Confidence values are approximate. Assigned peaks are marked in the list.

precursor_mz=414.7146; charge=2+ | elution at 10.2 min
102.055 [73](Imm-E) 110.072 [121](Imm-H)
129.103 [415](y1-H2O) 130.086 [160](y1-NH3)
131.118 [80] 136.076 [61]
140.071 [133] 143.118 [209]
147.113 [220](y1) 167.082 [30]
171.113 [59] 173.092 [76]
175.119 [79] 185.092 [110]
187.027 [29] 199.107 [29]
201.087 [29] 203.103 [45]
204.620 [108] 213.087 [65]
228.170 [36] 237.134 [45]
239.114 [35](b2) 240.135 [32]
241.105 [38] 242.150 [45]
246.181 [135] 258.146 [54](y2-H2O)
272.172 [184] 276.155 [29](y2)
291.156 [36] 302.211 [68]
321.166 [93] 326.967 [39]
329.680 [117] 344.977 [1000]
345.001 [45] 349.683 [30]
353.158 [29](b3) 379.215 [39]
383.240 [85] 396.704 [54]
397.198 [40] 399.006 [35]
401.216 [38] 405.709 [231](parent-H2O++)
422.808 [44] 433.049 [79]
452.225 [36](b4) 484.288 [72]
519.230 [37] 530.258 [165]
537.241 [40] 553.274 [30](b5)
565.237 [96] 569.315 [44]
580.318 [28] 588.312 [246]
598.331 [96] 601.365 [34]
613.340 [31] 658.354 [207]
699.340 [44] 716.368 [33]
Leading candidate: THNVTEK, probability 95%
PTMs: none; Chemical formula: C34H57N11O13; Bonds covered: 5 of 6; Observed mass: 827.415 Da; Residues whose order the peaks leave open: T1-H2

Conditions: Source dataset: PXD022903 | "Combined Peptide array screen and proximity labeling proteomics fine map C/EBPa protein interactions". Sample: Homo sapiens. The sample: strain: NB4; material: cells; extract: neutravidin pulldown of biotinylated proteins; method: BioID, label-free DDA, Q Exactive HF-X. Digestion was done with trypsin. Ion dissociation was performed by HCD.